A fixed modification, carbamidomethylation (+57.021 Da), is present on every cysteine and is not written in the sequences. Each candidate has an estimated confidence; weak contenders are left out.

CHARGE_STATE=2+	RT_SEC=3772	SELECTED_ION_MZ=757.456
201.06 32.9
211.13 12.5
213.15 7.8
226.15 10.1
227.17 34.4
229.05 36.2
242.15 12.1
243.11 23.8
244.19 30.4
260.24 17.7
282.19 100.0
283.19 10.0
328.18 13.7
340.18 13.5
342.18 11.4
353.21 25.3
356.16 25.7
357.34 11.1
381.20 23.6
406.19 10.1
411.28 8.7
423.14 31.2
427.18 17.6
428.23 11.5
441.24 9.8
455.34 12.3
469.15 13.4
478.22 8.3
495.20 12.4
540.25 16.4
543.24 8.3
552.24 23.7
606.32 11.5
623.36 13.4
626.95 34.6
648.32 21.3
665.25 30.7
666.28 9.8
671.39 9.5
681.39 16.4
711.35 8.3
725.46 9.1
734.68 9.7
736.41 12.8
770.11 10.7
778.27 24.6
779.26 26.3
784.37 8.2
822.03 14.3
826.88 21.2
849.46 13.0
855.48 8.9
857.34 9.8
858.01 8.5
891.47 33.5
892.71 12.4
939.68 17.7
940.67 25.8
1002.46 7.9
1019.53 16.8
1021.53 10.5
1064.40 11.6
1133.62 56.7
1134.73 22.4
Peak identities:
| m/z | ion |
|---|---|
| 260.24 | y2+ |
| 423.14 | y3+ |
| 552.24 | y4+ |
| 665.25 | y5+ |
| 778.27 | y6+ |
| 891.47 | y7+ |
| 1019.53 | y8+ |
| 1133.62 | y9+ |
| 282.19 | b3+ |
| 381.20 | b4+ |
| 495.20 | b5+ |
| 623.36 | b6+ |
| 736.41 | b7+ |
| 849.46 | b8+ |
| 242.15 | y2-H2O+ |
| 243.11 | y2-NH3+ |
| 406.19 | y3-NH3+ |
| 648.32 | y5-NH3+ |
| 1002.46 | y8-NH3+ |
| 478.22 | b5-NH3+ |
| 606.32 | b6-NH3+ |
| 353.21 | a4+ |
| 666.28 | y5+ M+1 |
| 1134.73 | y9+ M+1 |
Call: PAIVNQLILEYLK
Estimated confidence: 99%
Modifications: none
Formula: C72H120N16O19
Calculated monoisotopic mass: 1512.8916 Da
Share of listed intensity explained: 48%
Protein's organism: Bacillus subtilis
Observed mass: 1512.897 Da
Order not shown by the fragments: P1-I3, L12-K13

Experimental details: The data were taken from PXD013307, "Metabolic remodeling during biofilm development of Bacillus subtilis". The sample was prepared from Bacillus subtilis subsp. subtilis NCIB 3610 = ATCC 6051 = DSM 10. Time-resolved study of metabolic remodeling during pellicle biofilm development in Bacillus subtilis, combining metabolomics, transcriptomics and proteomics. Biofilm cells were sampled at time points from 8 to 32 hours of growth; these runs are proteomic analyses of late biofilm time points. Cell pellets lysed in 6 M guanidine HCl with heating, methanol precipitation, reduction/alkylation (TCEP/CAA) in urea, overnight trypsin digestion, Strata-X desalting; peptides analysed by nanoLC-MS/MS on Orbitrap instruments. The sample: strain: NCIB 3610; material: pellicle biofilm cells; time: 28 h. The digesting enzyme was trypsin. Note that fragmentation was by HCD. The fragment scans are low resolution (about ±0.5 m/z).